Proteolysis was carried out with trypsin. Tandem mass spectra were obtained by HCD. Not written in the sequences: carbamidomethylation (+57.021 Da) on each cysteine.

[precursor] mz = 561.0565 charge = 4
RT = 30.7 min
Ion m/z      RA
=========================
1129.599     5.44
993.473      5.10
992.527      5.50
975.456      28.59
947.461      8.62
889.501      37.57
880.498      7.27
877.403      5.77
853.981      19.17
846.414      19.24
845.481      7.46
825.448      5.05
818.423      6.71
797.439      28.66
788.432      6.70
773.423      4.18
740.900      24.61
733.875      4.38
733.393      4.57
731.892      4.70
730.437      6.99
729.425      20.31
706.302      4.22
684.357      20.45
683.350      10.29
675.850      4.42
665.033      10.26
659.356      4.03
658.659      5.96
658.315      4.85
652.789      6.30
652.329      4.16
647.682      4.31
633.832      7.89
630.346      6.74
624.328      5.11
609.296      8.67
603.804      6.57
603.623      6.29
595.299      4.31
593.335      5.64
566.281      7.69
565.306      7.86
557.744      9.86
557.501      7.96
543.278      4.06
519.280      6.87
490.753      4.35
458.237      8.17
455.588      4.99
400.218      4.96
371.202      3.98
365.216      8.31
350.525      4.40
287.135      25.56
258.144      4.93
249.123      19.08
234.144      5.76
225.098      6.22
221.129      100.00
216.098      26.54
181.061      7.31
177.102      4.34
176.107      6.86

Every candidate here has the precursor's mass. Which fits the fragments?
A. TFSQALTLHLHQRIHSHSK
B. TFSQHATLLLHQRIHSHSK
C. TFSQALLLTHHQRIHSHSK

Which one? C, TFSQALLLTHHQRIHSHSK. The counts of b and y ions that match are 14 for A, 12 for B and 16 for C.

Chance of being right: 99%
Identified fragments:
* 234.144 = y2
* 371.202 = y3
* 458.237 = y4
* 595.299 = y5
* 992.527 = y8
* 1129.599 = y9
* 565.306 = y9++
* 633.832 = y10++
* 684.357 = y11++
* 740.900 = y12++
* 797.439 = y13++
* 853.981 = y14++
* 889.501 = y15++
* 593.335 = y15+++
* 665.033 = y17+++
* 249.123 = b2
* 177.102 = y3-H2O++
* 675.850 = y11-NH3++
* 731.892 = y12-H2O++
* 788.432 = y13-H2O++
* 880.498 = y15-H2O++
* 221.129 = a2
* 216.098 = SQ internal
* 225.098 = HS internal
* 287.135 = SQA internal
* 400.218 = SQAL internal